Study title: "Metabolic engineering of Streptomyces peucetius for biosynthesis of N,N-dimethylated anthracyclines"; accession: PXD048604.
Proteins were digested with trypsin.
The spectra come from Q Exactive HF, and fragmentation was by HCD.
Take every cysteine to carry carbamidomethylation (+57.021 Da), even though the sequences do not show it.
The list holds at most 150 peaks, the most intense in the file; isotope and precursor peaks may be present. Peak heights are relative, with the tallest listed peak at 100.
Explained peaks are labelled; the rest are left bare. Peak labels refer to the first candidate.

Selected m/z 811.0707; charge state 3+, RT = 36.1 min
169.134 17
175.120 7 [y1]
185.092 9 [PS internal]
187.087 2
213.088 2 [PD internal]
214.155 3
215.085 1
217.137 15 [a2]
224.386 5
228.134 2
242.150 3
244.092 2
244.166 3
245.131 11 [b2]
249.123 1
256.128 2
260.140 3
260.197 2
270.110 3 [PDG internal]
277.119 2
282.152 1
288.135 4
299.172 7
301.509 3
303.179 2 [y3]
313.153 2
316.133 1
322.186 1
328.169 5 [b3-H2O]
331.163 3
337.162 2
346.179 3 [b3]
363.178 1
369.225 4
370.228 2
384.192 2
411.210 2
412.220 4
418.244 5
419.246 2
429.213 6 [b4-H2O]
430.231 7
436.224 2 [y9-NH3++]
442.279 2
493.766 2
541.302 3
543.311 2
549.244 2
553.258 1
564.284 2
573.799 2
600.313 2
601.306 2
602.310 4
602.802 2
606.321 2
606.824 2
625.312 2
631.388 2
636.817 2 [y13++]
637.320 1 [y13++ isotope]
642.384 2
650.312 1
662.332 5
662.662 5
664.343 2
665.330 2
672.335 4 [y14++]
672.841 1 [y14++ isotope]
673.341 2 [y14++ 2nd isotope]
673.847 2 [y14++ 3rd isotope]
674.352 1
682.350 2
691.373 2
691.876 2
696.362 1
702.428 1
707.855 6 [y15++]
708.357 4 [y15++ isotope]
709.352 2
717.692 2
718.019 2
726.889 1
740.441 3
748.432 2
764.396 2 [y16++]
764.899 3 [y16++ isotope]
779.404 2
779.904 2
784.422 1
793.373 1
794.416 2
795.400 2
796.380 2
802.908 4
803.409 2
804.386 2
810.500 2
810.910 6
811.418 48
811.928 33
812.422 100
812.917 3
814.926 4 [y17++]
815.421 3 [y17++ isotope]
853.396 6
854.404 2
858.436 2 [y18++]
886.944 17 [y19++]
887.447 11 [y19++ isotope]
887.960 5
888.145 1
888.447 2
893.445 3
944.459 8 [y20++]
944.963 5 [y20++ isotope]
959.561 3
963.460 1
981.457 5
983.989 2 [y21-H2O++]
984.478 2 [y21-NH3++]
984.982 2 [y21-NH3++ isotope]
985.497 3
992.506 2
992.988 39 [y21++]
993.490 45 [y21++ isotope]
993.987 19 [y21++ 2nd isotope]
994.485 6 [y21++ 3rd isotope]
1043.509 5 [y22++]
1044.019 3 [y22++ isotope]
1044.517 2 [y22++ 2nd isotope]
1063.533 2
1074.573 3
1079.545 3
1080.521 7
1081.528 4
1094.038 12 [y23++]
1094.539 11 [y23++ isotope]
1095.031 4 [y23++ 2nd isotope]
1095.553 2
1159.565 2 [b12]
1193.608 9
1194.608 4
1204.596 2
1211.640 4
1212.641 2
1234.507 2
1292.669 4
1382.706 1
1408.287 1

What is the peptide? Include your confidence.
LMTTPDGSTLAAASEPTRGPSSAGR
P(correct): 99%
Close rivals: -
Likely co-fragmented peptide: DSKVIVQGMTGATGMK/2 at m/z 811.92, with b3 at 331.163, b4 at 430.231, b5 at 543.311, y6 at 564.284, b6 at 642.384, y7 at 665.330, y11 at 1080.521, y12 at 1193.608, y13 at 1292.669